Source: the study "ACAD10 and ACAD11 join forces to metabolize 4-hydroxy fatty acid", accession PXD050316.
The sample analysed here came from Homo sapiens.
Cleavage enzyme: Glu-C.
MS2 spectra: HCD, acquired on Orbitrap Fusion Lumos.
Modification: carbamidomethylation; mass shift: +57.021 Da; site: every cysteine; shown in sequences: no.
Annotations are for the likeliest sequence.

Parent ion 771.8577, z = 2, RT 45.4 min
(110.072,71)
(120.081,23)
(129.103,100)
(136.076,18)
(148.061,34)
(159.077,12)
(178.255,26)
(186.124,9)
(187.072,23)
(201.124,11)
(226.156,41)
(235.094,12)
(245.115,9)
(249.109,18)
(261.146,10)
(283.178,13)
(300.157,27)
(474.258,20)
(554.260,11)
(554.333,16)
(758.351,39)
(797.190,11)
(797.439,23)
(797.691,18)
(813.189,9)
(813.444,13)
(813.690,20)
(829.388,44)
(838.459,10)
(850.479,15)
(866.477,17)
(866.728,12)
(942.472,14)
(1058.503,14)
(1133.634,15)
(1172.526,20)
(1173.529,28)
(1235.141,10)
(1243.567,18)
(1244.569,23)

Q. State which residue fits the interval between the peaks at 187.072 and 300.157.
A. They sit 113.085 apart, and that matches leucine or isoleucine (L/I) (residue mass 113.084).

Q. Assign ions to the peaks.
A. [(148.061, "y1 +E"), (235.094, "y2 +S"), (554.260, "y4 +YR"), (758.351, "y6 +GF"), (829.388, "y7 +A"), (942.472, "y8 +L"), (1172.526, "y10 +DD"), (1243.567, "y11 +A"), (187.072, "b2 +GE"), (300.157, "b3 +L"), (159.077, "a2"), (120.081, "F immonium"), (136.076, "Y immonium"), (1173.529, "y10+i"), (1244.569, "y11+i")]

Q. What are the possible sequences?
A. GELADDLAGFYRSE (prob. 99%)

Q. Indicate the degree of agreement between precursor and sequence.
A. Against the calculated m/z of 771.8572, the error is +0.7 ppm.

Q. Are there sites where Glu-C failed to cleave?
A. The chain stayed uncut after E2, which makes 1.

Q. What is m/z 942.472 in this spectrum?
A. m/z: 942.472 | Ion: y8 | Description: the last 8 residues (LAGFYRSE), charge 1+

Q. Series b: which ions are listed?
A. b2 and b3.